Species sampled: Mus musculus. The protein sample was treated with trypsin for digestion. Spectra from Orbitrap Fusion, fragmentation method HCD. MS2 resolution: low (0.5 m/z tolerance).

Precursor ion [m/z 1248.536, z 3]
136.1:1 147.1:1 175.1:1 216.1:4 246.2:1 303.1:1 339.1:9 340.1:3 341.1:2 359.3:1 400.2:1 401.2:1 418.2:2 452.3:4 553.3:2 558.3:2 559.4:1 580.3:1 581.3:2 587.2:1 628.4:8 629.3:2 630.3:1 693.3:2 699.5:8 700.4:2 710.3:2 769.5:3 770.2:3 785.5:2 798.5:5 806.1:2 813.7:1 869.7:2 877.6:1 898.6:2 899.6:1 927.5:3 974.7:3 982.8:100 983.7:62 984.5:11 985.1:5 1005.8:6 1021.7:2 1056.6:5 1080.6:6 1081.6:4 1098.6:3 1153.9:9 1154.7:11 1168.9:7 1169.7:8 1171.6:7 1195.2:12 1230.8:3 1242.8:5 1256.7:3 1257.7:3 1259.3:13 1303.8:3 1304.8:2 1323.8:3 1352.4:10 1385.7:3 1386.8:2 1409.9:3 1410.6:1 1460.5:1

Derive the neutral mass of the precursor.
3742.586 Da. Working: subtract the proton mass 1.00728 from the m/z, then multiply by 3.

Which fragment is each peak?
628.4	y6
699.5	y7
798.5	y8
1056.6	y10
1171.6	y11
1385.7	y13
806.1	y15(2+)
1005.8	y19(2+)
1195.2	y22(2+)
1230.8	y23(2+)
1259.3	y24(2+)
1323.8	y25(2+)
1352.4	y26(2+)
1409.9	y27(2+)
216.1	b2
303.1	b3
418.2	b4
581.3	b5
710.3	b6
982.8	b27(3+)
1154.7	y11-NH3
136.1	imm Y
629.3	y6 M+1
700.4	y7 M+1
1386.8	y13 M+1

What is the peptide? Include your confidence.
TNSDYEDTDGEGAYTDREGGPQDVDEEVAPTALAR (high)

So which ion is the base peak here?
The annotation at m/z 982.8 is b27(3+), which stands for the first 27 residues (TNSDYEDTDGEGAYTDREGGPQDVDEE), charge 3+.

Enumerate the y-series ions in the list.
y6, y7, y8, y10, y11, y13, y15, y19, y22, y23, y24, y25, y26 and y27.

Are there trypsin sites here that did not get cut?
1 (after R17).